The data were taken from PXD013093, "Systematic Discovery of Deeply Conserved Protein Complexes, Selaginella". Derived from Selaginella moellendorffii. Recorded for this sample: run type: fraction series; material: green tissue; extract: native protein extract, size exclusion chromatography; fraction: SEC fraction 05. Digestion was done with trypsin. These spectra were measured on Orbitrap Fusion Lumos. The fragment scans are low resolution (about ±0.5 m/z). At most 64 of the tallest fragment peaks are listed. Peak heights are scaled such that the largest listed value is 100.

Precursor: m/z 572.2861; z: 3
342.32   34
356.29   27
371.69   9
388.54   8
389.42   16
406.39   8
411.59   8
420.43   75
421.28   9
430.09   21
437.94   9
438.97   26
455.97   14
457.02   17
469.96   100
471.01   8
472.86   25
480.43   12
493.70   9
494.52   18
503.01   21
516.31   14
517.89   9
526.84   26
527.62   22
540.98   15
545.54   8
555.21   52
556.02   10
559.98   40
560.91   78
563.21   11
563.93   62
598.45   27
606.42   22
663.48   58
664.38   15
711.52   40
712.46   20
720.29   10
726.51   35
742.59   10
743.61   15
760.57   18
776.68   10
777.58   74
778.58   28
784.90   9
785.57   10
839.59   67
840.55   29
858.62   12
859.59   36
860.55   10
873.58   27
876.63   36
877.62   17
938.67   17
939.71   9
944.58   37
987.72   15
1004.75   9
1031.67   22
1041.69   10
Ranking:
* AHLM(ox)EIQVNGGTTAEK [firm, 99%]
Elemental formula: C71H119N21O26S
Calculated mass: 1713.8356 Da
Precursor error: +0.5 ppm
Matched intensity: 51%
Bond coverage: 6 of 15
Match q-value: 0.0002
Fragment assignments: [(356.29, "b6 2+"), (389.42, "y8 2+"), (420.43, "b7 2+"), (438.97, "y9 2+"), (469.96, "b8 2+"), (503.01, "y10 2+"), (526.84, "b9 2+"), (555.21, "b10 2+"), (598.45, "b5"), (606.42, "y6"), (663.48, "y7"), (664.38, "y7 isotope"), (711.52, "b6"), (712.46, "b6 isotope"), (777.58, "y8"), (778.58, "y8 isotope"), (839.59, "b7"), (840.55, "b7 isotope"), (876.63, "y9"), (877.62, "y9 isotope"), (938.67, "b8"), (939.71, "b8 isotope"), (1004.75, "y10")]